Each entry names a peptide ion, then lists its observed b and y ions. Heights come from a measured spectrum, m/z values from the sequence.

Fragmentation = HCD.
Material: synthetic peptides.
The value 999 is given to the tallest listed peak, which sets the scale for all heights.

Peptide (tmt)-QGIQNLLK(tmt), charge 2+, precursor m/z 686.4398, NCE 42
358.23, 749 [b1]
376.28, 999 [y1]
415.25, 869 [b2]
489.36, 529 [y2]
528.33, 500 [b3]
602.44, 230 [y3]
656.39, 370 [b4]
716.49, 250 [y4]
770.44, 609 [b5]
844.55, 180 [y5]
883.52, 270 [b6]
957.63, 30 [y6]
996.60, 110 [b7]
1014.65, 170 [y7]

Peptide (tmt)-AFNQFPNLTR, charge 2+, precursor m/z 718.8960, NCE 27
175.12, 989 [y1]
276.17, 170 [y2]
301.21, 999 [b1]
389.25, 80 [y3]
448.28, 440 [b2]
503.29, 40 [y4]
562.32, 260 [b3]
600.35, 549 [y5]
690.38, 609 [b4]
747.41, 250 [y6]
837.45, 779 [b5]
875.47, 110 [y7]
989.52, 200 [y8]
1048.54, 120 [b7]
1136.58, 320 [y9]
1161.63, 120 [b8]
1262.67, 140 [b9]

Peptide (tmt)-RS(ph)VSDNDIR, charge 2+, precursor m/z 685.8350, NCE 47
175.12, 420 [y1]
288.20, 999 [y2]
386.27, 90 [b1]
517.27, 70 [y4]
719.33, 10 [y6]
818.40, 10 [y7]